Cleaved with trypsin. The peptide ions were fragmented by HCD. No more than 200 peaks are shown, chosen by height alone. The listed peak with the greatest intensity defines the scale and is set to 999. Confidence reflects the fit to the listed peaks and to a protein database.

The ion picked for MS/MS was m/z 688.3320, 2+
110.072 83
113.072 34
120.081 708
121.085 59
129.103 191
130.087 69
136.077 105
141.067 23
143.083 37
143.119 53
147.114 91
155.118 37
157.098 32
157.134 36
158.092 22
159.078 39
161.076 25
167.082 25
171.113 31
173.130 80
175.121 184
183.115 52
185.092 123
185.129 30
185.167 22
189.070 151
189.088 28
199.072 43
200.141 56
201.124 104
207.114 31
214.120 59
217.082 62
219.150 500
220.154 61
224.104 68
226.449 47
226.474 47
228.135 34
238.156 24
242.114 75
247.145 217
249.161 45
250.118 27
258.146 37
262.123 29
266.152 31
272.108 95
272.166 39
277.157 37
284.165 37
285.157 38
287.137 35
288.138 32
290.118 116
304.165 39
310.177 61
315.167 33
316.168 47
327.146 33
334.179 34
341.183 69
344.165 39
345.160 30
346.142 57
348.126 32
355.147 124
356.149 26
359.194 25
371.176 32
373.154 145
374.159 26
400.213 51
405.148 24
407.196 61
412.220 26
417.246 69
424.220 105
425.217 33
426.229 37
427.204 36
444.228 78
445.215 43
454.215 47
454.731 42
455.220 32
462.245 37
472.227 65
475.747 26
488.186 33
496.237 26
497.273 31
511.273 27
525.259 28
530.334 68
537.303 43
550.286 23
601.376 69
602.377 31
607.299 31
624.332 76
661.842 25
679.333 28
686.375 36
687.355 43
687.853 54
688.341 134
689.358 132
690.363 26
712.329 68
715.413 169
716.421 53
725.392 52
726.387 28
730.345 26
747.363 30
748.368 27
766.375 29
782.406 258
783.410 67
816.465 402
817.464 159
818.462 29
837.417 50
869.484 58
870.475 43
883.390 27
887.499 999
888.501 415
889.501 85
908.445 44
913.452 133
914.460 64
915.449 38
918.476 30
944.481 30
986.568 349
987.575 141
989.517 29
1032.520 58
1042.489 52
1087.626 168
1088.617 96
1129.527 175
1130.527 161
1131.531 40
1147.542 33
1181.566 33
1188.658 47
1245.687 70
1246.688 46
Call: VFSEMGTSLNYK (prob. 99%)
Error: +0.4 ppm
Matched intensity: 31%
Bond coverage: 10 of 11
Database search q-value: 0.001
Measured neutral mass: 1374.649 Da
Fragment annotation: 147.114 y1 +K, 310.177 y2 +Y, 424.220 y3 +N, 537.303 y4 +L, 624.332 y5 +S, 725.392 y6 +T, 782.406 y7 +G, 913.452 y8 +M, 1042.489 y9 +E, 1129.527 y10 +S, 247.145 b2 +VF, 334.179 b3 +S, 129.103 y1-H2O, 130.087 y1-NH3, 407.196 y3-NH3, 607.299 y5-NH3, 316.168 b3-H2O, 445.215 b4-H2O, 219.150 a2, 679.333 precursor-H2O^2, 315.167 int SLN, 348.126 int SEM, 359.194 int GTSL, 405.148 int SEMG, 120.081 F immonium, 136.077 Y immonium, 121.085 F immonium isotope, 220.154 a2 isotope, 783.410 y7 isotope, 914.460 y8 isotope, 1130.527 y10 isotope, 1131.531 y10 2nd isotope
Likely co-fragmented peptide: MGTTVATNALLER [z=2] - 175.121 y1, 189.070 b2, 290.118 b3, 304.165 y2, 417.246 y3, 530.334 y4, 715.413 y6, 816.465 y7, 887.499 y8, 986.568 y9, 1188.658 y11, 1245.687 y12